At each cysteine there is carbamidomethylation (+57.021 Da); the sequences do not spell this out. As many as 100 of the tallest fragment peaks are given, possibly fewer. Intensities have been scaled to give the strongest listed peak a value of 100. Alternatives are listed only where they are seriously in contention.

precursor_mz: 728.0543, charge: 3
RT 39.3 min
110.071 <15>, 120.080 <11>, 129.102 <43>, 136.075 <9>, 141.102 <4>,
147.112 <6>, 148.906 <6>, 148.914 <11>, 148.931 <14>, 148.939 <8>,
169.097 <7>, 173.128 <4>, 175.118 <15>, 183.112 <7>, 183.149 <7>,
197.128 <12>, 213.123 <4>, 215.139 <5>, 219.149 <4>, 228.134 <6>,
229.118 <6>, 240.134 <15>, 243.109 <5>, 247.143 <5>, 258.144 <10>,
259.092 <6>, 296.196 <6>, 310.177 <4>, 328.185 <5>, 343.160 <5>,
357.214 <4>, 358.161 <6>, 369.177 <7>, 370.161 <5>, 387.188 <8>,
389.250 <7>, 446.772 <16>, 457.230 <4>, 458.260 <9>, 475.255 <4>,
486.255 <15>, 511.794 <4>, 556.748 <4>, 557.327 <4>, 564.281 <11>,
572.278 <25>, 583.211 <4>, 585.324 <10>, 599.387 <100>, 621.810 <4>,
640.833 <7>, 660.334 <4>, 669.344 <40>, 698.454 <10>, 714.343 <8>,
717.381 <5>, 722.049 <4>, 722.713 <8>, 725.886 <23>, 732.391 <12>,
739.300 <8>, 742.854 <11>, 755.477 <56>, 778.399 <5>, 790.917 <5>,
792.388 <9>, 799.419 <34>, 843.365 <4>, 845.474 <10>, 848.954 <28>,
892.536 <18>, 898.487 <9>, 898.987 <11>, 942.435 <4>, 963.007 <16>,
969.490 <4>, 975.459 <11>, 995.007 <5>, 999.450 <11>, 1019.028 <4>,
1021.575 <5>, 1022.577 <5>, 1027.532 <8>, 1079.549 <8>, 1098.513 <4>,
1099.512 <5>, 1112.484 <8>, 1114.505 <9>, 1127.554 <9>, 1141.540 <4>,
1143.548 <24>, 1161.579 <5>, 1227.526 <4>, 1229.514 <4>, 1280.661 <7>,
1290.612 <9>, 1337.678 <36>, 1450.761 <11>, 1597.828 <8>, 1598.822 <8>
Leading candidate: KEEVVFIGGSDEHGVPITLR (99%)
PTMs: none
Chemical formula: C97H156N26O31
Calculated mass: 2181.1430 Da
Precursor mass error: -0.9 ppm
Bond coverage: 15 of 19
Organism: Prevotella intermedia
Neutral mass: 2181.141 Da
Residues the ladder does not order: G9-D11, P16-I17, T18-L19
Peak labels:
immonium H	110.071
immonium F	120.080
y1	175.118
int VP	197.128
int IT	215.139
int VF-CO	219.149
int IGG	228.134
int EV	229.118
b2-H2O	240.134
int VF	247.143
b2	258.144
int EE	259.092
int EVV-H2O	310.177
int EVV	328.185
int EEV	358.161
b3-H2O	369.177
b3-NH3	370.161
b3	387.188
y3	389.250
y8^2	446.772
int EEVV	457.230
a4	458.260
int EVVF	475.255
b4	486.255
a5	557.327
b5	585.324
y5	599.387
y12^2	640.833
y13-H2O^2	660.334
y13^2	669.344
y6	698.454
b13^2	714.343
precursor-H2O^3	722.049
y14^2	725.886
b6	732.391
b14^2	742.854
y7	755.477
b15^2	792.388
y15^2	799.419
b7	845.474
y16^2	848.954
y8	892.536
y17^2	898.487
y17^2 13C	898.987
y18^2	963.007
y9	1021.575
y9 13C	1022.577
y19^2	1027.532
b11	1161.579
y12	1280.661
b12	1290.612
y13	1337.678
y14	1450.761
y15	1597.828
y15 13C	1598.822

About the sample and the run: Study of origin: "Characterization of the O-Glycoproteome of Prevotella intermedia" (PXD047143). The sample derives from Prevotella intermedia ATCC 25611 = DSM 20706. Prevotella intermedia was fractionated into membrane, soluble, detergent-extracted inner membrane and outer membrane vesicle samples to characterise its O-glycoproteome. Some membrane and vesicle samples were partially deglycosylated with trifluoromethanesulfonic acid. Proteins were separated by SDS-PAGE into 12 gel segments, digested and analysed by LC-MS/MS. The sample: strain: ATCC 25611. Proteins were proteolysed with trypsin. Instrument for these spectra: Orbitrap Fusion Lumos.